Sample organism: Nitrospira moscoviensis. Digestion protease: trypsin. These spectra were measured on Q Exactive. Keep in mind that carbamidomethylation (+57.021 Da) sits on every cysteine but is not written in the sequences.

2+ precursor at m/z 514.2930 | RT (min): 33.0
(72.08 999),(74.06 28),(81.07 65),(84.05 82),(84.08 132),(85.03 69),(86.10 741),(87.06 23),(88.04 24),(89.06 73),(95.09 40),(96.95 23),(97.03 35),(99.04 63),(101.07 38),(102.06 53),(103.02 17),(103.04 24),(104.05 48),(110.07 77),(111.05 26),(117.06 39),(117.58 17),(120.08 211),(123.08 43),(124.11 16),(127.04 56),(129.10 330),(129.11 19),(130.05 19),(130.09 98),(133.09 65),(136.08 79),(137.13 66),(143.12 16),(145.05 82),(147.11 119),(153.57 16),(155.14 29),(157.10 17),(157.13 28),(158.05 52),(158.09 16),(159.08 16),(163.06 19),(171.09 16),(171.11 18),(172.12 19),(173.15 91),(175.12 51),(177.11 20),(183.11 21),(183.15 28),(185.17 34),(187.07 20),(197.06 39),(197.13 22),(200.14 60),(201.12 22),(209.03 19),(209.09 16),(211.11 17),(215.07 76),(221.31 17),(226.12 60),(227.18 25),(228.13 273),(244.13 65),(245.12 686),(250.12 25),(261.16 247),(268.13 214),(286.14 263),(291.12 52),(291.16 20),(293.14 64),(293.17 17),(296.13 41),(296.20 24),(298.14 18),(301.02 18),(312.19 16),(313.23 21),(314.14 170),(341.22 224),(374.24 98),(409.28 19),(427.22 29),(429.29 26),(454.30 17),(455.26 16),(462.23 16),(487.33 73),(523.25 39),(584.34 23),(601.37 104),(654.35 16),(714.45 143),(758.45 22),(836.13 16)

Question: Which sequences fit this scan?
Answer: (+27.99)-EGVINLLNK
Match probability: 85%

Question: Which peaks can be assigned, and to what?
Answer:
  72.08 imm(V)
  84.05 imm(E-H2O)
  84.08 imm(K-NH3)
  86.10 imm(L/I)
  87.06 imm(N)
  102.06 imm(E)
  129.10 y_1-H2O
  130.05 a_1
  130.09 y_1-NH3
  147.11 y_1
  157.10 internal GV
  158.05 b_1
  187.07 a_2
  197.06 b_2-H2O
  200.14 internal IN-CO
  215.07 b_2
  227.18 internal LL
  228.13 internal IN
  244.13 y_2-NH3
  261.16 y_2
  286.14 a_3
  296.13 b_3-H2O
  314.14 b_3
  341.22 internal INL
  374.24 y_3
  427.22 b_4
  454.30 internal INLL
  487.33 y_4
  523.25 b_5-H2O
  584.34 y_5-NH3
  601.37 y_5
  654.35 b_6
  714.45 y_6

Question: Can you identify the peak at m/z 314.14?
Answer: At m/z 314.14: b_3, corresponding to the first 3 residues (EGV), charge 1+.

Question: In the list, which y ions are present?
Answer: y1, y2, y3, y4, y5 and y6.

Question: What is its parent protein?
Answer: Bacterioferritin (bfrB, A0A0K2G8K8), residues 5 to 13.

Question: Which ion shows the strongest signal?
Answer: Peak at m/z 72.08, assigned imm(V): the immonium ion of valine.